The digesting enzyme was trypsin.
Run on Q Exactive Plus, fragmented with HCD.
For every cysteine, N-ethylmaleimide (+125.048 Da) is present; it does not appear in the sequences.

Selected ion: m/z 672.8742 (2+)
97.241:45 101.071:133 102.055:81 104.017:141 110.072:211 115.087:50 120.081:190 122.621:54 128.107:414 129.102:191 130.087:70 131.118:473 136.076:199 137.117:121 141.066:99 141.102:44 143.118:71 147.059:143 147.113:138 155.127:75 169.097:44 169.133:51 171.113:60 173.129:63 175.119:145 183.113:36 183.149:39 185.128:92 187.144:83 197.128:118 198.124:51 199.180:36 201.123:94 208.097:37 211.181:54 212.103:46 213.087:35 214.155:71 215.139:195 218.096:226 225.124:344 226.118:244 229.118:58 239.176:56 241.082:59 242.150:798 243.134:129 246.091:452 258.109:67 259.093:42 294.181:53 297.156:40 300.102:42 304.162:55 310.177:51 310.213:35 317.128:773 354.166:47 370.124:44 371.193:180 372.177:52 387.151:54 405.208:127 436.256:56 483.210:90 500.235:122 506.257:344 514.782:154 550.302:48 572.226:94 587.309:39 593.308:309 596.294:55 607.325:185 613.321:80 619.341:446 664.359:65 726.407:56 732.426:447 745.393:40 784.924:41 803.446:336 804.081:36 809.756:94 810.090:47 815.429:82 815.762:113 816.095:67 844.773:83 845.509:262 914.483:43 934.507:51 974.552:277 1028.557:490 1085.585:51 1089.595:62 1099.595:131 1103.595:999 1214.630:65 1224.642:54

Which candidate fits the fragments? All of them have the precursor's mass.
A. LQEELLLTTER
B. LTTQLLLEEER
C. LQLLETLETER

Pick A, LQEELLLTTER. The matched b and y ions number 15 for A, 3 for B and 5 for C.

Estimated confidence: 99%
Marked peaks:
  101.071 Q immonium
  102.055 E immonium
  175.119 y1
  214.155 a2
  225.124 b2-NH3
  242.150 b2
  304.162 y2
  310.177 y5^2
  354.166 b3-NH3
  371.193 b3
  372.177 int. EEL
  387.151 int. QEE
  405.208 y3
  483.210 b4-NH3
  500.235 b4
  506.257 y4
  596.294 b5-NH3
  607.325 y10-H2O^2
  613.321 b5
  619.341 y5
  664.359 p-NH3^2
  726.407 b6
  732.426 y6
  845.509 y7
  974.552 y8
  1085.585 y9-H2O
  1103.595 y9
  1214.630 y10-NH3